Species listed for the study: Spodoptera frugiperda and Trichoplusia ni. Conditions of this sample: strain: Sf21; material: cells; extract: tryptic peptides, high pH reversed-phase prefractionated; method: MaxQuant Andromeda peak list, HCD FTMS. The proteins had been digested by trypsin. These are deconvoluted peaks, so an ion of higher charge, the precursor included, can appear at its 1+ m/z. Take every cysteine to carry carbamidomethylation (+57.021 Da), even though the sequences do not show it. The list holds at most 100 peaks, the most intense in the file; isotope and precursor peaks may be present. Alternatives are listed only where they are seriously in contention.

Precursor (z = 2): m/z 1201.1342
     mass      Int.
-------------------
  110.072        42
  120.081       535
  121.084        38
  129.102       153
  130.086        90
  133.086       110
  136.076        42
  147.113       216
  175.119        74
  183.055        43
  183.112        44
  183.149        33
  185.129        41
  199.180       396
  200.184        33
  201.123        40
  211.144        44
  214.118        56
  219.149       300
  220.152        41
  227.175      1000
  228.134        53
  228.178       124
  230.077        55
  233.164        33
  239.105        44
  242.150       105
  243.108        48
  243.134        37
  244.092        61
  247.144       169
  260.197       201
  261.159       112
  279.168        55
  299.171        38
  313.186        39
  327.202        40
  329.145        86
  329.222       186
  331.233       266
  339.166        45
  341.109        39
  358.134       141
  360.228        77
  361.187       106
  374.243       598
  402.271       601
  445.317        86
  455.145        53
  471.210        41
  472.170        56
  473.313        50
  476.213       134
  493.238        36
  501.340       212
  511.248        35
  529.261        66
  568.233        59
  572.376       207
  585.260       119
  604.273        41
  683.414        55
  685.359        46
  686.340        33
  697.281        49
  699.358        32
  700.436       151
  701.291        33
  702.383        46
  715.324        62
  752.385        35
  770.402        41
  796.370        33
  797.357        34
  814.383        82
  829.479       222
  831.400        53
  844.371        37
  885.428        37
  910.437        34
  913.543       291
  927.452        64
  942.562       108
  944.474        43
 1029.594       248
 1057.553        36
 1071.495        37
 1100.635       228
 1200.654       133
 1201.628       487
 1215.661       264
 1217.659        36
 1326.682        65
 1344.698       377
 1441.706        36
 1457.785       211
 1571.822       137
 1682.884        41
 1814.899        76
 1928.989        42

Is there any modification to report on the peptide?
No, nothing to report.

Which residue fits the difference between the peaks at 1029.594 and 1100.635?
Observed difference: 71.041. Matching residue: alanine (A). Residue mass: 71.037.

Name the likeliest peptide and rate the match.
- LLFVNDQNLEDASLEQAVAALK: 0.99

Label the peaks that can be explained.
- 120.081: imm F
- 121.084: imm F isotope
- 129.102: y(1)-H2O
- 130.086: y(1)-NH3
- 147.113: y(1)
- 183.112: int SL-H2O
- 185.129: int AL
- 199.180: a(2)
- 200.184: a(2) isotope
- 201.123: int SL
- 214.118: int VN
- 219.149: int FV-CO
- 220.152: int FV-CO isotope
- 227.175: b(2)
- 228.134: int NL
- 228.178: b(2) isotope
- 230.077: int ND
- 233.164: int LF-CO
- 242.150: int AVA
- 243.108: int QN
- 243.134: int LE
- 244.092: int DQ
- 247.144: int FV
- 260.197: y(2)
- 261.159: int LF
- 299.171: int QAV
- 313.186: int AVAA
- 329.145: int VND
- 331.233: y(3)
- 358.134: int NDQ
- 360.228: int LFV
- 361.187: int FVN
- 374.243: b(3)
- 402.271: y(4)
- 445.317: a(4)
- 473.313: b(4)
- 476.213: int FVND
- 501.340: y(5)
- 572.376: y(6)
- 683.414: y(7)-NH3
- 685.359: b(6)-NH3
- 700.436: y(7)
- 702.383: b(6)
- 829.479: y(8)
- 927.452: b(8)-NH3
- 942.562: y(9)
- 944.474: b(8)
- 1029.594: y(10)
- 1100.635: y(11)
- 1215.661: y(12)
- 1326.682: y(13)-H2O
- 1344.698: y(13)
- 1441.706: b(13)-H2O
- 1457.785: y(14)
- 1571.822: y(15)
- 1814.899: y(17)